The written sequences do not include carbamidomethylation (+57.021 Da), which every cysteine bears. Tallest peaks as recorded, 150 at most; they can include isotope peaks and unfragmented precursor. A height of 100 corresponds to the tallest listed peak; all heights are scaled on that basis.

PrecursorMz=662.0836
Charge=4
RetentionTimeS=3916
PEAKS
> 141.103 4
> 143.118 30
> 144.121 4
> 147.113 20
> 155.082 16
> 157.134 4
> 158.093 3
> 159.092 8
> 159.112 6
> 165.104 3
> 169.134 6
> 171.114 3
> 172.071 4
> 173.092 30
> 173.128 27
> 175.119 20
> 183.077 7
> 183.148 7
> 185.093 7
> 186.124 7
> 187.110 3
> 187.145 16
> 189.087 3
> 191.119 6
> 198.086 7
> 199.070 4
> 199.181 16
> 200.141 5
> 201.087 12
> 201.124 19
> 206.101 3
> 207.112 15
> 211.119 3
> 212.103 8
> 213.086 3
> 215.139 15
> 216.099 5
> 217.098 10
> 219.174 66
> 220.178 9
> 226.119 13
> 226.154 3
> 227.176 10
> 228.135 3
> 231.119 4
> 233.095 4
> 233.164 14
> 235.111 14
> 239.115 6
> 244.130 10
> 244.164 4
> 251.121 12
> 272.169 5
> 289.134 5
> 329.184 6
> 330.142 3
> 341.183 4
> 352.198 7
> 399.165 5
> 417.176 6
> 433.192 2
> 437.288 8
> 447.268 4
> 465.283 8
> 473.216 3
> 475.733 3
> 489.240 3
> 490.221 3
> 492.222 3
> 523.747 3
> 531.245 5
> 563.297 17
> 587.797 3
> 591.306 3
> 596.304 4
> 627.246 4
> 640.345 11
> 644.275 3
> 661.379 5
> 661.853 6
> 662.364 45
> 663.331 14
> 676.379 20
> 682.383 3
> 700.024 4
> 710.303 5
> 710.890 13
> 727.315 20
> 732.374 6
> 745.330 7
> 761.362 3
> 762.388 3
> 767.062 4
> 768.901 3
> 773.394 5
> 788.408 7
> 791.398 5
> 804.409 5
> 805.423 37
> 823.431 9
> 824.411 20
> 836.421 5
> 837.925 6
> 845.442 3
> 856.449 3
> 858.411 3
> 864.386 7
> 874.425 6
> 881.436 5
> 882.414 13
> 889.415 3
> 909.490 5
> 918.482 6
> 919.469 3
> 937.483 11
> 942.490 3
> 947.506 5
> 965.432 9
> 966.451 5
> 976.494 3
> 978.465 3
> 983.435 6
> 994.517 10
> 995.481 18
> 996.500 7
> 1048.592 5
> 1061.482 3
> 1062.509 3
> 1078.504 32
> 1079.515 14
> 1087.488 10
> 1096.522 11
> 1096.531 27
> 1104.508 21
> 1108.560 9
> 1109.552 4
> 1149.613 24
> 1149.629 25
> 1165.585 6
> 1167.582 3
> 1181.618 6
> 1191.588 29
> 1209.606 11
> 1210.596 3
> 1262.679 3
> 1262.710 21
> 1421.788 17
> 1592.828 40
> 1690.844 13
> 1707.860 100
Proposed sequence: EAFSLFDKDGDGTITTK(+14.02)ELGTVMR
Certainty: fairly high, 85%
Not ruled out: nothing close
Molecular formula: C115H185N29O40S; Monoisotopic mass: 2644.3054 Da; Intensity explained: 27%; Cleavages seen: 14 of 23; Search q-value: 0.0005; Observed mass: 2644.305 Da
Fragment annotation: 158.093: y1-NH3, 173.092: a2, 175.119: y1, 183.077: b2-H2O, 201.087: b2, 289.134: y2-NH3, 330.142: b3-H2O, 417.176: b4-H2O, 563.297: y5, 676.379: y6, 682.383: y12++, 700.024: y19+++, 710.890: y13++, 805.423: y7, 824.411: b23+++, 918.482: y17++, 1048.592: y9, 1149.629: y10, 1262.710: y11, 1592.828: y15, 1690.844: y16-NH3, 1707.860: y16

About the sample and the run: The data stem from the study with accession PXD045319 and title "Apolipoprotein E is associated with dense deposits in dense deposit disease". The sample under study is from Homo sapiens. Sample details: material: laser-microdissected glomeruli (FFPE kidney biopsy); clinical group: C3 glomerulonephritis. Protein digestion was performed with trypsin.